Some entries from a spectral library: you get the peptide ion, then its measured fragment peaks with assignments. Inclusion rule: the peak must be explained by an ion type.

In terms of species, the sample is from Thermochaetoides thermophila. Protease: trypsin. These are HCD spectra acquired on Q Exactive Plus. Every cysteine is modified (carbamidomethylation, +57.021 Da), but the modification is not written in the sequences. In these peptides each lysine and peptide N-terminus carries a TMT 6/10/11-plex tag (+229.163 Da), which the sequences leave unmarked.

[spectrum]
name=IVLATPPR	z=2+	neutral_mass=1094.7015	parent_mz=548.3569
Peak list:
• [112.087, 0.09] = immonium R-NH3
• [157.108, 0.04] = y1-H2O+
• [158.092, 0.03] = y1-NH3+
• [175.119, 0.34] = y1+
• [230.170, 0.80] = intact tag
• [255.144, 0.17] = y2-NH3+
• [272.171, 0.06] = y2+
• [315.258, 0.35] = a1+
• [343.253, 0.65] = b1+
• [351.214, 0.04] = y3-H2O+
• [352.197, 0.79] = y3-NH3+
• [369.223, 0.31] = y3+
• [414.326, 0.05] = a2+
• [442.322, 0.42] = b2+
• [453.244, 0.04] = y4-NH3+
• [470.272, 0.11] = y4+
• [527.413, 0.03] = a3+
• [539.353, 0.22] = p-H2O++
• [541.309, 0.24] = y5+
• [555.405, 0.43] = b3+
• [626.443, 0.66] = b4+
• [654.393, 0.42] = y6+
• [699.496, 0.09] = a5+
• [709.486, 0.24] = b5-H2O+
• [727.491, 1.00] = b5+
• [753.461, 0.93] = y7+
Conf.: confident

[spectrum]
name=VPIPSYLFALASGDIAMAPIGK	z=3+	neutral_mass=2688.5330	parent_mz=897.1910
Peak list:
• [120.081, 0.11] = immonium F
• [136.075, 0.06] = immonium Y
• [185.128, 0.02] = int(AL)
• [219.112, 0.02] = int(FA)
• [230.170, 0.07] = intact tag
• [260.087, 0.03] = int(SGD)
• [261.159, 0.01] = int(LF)
• [301.243, 0.02] = a1+
• [322.220, 0.03] = y4++
• [329.238, 0.10] = b1+
• [331.124, 0.04] = int(ASGD)
• [332.196, 0.03] = int(LFA)
• [376.275, 0.06] = y1+
• [426.290, 0.01] = b2+
• [433.296, 0.20] = y2+
• [461.238, 0.01] = int(IPSY)
• [511.379, 0.02] = a3+
• [539.374, 0.27] = b3+
• [546.380, 0.05] = y3+
• [608.307, 0.02] = int(PSYLF)
• [625.422, 0.02] = y4-H2O+
• [643.433, 1.00] = y4+
• [679.344, 0.06] = int(PSYLFA)
• [705.449, 0.07] = b5-H2O+
• [714.470, 0.33] = y5+
• [723.459, 0.06] = b5+
• [845.511, 0.22] = y6+
• [858.530, 0.01] = a6+
• [868.515, 0.02] = b6-H2O+
• [886.523, 0.24] = b6+
• [916.548, 0.24] = y7+
• [999.608, 0.21] = b7+
• [1029.632, 0.03] = y8+
• [1144.659, 0.03] = y9+
• [1146.674, 0.08] = b8+
• [1201.680, 0.05] = y10+
• [1217.713, 0.13] = b9+
• [1288.711, 0.03] = y11+
• [1330.796, 0.05] = b10+
• [1359.751, 0.01] = y12+
• [1401.834, 0.02] = b11+
Conf.: fairly confident

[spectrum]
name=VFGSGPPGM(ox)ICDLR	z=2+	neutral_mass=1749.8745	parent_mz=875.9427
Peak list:
• [120.080, 0.02] = immonium F
• [175.118, 0.10] = y1+
• [230.170, 0.34] = intact tag
• [288.202, 0.33] = y2+
• [301.243, 0.13] = a1+
• [329.237, 0.15] = b1+
• [448.313, 0.04] = a2+
• [476.307, 0.06] = b2+
• [533.327, 0.05] = b3+
• [563.257, 0.01] = y4+
• [592.367, 0.03] = a4+
• [620.359, 0.06] = b4+
• [676.339, 0.01] = y5+
• [677.382, 0.14] = b5+
• [774.433, 0.02] = b6+
• [843.944, 1.00] = p-CH4SO++
• [866.939, 0.02] = p-H2O++
• [913.455, 0.03] = y8-CH4SO+
• [928.506, 0.03] = b8+
• [1010.505, 0.06] = y9-CH4SO+
• [1067.526, 0.04] = y10-CH4SO+
• [1075.545, 0.02] = b9+
• [1154.557, 0.03] = y11-CH4SO+
• [1155.559, 0.03] = y11-CH4SO+ 13C
• [1211.582, 0.06] = y12-CH4SO+
• [1275.581, 0.02] = y12+
• [1358.649, 0.10] = y13-CH4SO+
• [1399.682, 0.10] = b12-CH4SO+
• [1422.645, 0.02] = y13+
• [1463.687, 0.02] = b12+
• [1464.679, 0.02] = b12+ 13C
Conf.: confident

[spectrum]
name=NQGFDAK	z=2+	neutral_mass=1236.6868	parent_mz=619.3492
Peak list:
• [230.170, 0.57] = intact tag
• [316.217, 0.09] = a1+
• [344.212, 0.33] = b1+
• [376.274, 0.23] = y1+
• [438.741, 0.02] = y6-H2O++
• [444.275, 0.11] = a2+
• [447.312, 1.00] = y2+
• [472.270, 0.24] = b2+
• [529.291, 0.12] = b3+
• [544.326, 0.02] = y3-H2O+
• [545.311, 0.02] = y3-NH3+
• [562.339, 0.16] = y3+
• [610.344, 0.15] = p-H2O++
• [610.837, 0.64] = p-NH3++
• [648.365, 0.06] = a4+
• [676.361, 0.16] = b4+
• [766.428, 0.36] = y5+
• [774.362, 0.07] = b5-NH3+
• [791.387, 0.97] = b5+
• [862.424, 0.14] = b6+
• [876.481, 0.04] = y6-H2O+
• [877.461, 0.09] = y6-NH3+
• [894.487, 0.20] = y6+
Conf.: confident

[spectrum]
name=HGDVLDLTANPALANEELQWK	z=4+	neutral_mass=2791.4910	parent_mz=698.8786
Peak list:
• [159.091, 0.18] = immonium W
• [169.097, 0.10] = int(PA)
• [186.087, 0.05] = int(AN)
• [212.102, 0.07] = int(NP)
• [215.138, 0.06] = int(LT)
• [230.170, 0.21] = intact tag
• [242.149, 0.05] = int(LQ)
• [273.167, 0.06] = y2-NH3++
• [282.180, 0.10] = int(PAL)
• [283.139, 0.05] = int(ANP)
• [319.676, 0.11] = b4++
• [353.217, 0.06] = int(PALA)
• [373.133, 0.05] = int(NEE)
• [376.275, 1.00] = y1+
• [433.731, 0.49] = b6++
• [467.259, 0.07] = int(PALAN)
• [490.274, 0.08] = b7++
• [531.792, 0.32] = b8-H2O++
• [539.277, 0.19] = b3+
• [540.797, 0.09] = b8++
• [562.354, 0.95] = y2+
• [567.310, 0.16] = b9-H2O++
• [596.304, 0.06] = int(PALANE)
• [624.333, 0.05] = b10-H2O++
• [624.825, 0.05] = b10-NH3++
• [633.337, 0.21] = b10++
• [638.344, 0.24] = b4+
• [673.389, 0.20] = y3-NH3+
• [681.864, 0.07] = b11++
• [682.364, 0.08] = b11++ 13C
• [690.412, 0.44] = y3+
• [708.870, 0.18] = b12-NH3++
• [717.380, 0.08] = b12++
• [751.427, 0.18] = b5+
• [764.420, 0.06] = y11++
• [803.496, 0.18] = y4+
• [866.456, 0.52] = b6+
• [932.541, 0.12] = y5+
• [979.539, 0.15] = b7+
• [1061.584, 0.05] = y6+
• [1062.582, 0.09] = b8-H2O+
• [1080.587, 0.06] = b8+
• [1151.625, 0.09] = b9+
• [1175.629, 0.10] = y7+
• [1246.660, 0.08] = y8+
• [1265.667, 0.20] = b10+
Conf.: confident